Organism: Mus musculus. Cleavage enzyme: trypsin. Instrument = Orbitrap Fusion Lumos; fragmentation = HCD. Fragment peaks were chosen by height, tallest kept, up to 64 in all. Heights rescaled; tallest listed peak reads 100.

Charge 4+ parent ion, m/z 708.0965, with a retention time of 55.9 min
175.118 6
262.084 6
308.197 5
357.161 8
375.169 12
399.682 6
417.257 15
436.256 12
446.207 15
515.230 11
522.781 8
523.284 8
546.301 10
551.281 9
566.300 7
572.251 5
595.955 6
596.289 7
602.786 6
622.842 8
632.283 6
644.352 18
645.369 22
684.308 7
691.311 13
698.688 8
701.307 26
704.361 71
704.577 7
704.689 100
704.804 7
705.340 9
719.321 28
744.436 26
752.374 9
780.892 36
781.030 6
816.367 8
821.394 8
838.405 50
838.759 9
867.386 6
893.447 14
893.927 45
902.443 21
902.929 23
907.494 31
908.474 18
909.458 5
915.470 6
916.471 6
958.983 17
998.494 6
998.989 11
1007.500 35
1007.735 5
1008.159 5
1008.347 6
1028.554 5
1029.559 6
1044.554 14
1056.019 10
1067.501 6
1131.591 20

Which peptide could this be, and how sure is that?
C[Carbamidomethyl]TLAWSPPLQDGGSDISHYVVEK[GG]R (99%)

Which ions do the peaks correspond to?
175.118 is y1 | 417.257 is y2 | 546.301 is y3 | 645.369 is y4 | 744.436 is y5 | 907.494 is y6 | 1044.554 is y7 | 522.781 is y7^2 | 1131.591 is y8 | 566.300 is y8^2 | 622.842 is y9^2 | 752.374 is y12^2 | 780.892 is y13^2 | 838.405 is y14^2 | 902.443 is y15^2 | 958.983 is y16^2 | 1007.500 is y17^2 | 1056.019 is y18^2 | 704.361 is y18^3 | 262.084 is b2 | 375.169 is b3 | 446.207 is b4 | 632.283 is b5 | 719.321 is b6 | 816.367 is b7 | 893.927 is y15-17^2 | 998.494 is y17-18^2 | 998.989 is y17-17^2 | 357.161 is b3-18 | 701.307 is b6-18 | 308.197 is internal PPL | 436.256 is internal PPLQ | 551.281 is internal PPLQD | 523.284 is y7^2 13C